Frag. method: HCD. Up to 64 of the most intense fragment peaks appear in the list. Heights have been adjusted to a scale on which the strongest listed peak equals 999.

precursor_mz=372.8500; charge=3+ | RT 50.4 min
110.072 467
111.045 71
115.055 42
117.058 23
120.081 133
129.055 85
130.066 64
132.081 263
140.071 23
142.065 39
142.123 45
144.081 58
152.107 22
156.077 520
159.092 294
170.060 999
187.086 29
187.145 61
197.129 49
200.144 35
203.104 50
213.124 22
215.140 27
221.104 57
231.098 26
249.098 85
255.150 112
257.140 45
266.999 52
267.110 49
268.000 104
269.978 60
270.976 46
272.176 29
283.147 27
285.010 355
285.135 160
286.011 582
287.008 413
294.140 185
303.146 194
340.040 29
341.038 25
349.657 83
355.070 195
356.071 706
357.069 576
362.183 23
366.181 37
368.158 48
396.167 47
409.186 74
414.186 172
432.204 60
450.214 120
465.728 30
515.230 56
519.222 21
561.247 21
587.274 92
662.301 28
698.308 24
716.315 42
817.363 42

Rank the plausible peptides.
WLTEHFFH 90%

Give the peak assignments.
156.077 (y1); 303.146 (y2); 450.214 (y3); 587.274 (y4); 294.140 (y4++); 716.315 (y5); 817.363 (y6); 409.186 (y6++); 465.728 (y7++); 285.135 (y2-H2O); 432.204 (y3-H2O); 698.308 (y5-H2O); 349.657 (y5-H2O++); 272.176 (a2); 368.158 (int. TEH); 561.247 (int. EHFF); 110.072 (immonium H); 120.081 (immonium F); 159.092 (immonium W)

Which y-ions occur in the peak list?
y1, y2, y3, y4, y5, y6 and y7.

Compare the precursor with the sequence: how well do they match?
The calculated m/z is 372.8469, so the error is +8.3 ppm.

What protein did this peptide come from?
Transmembrane protease serine 12 (TMPRSS12, Q86WS5), residues 312 to 319.

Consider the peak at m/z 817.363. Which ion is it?
For m/z 817.363, the assignment is y6: the last 6 residues (TEHFFH), charge 1+.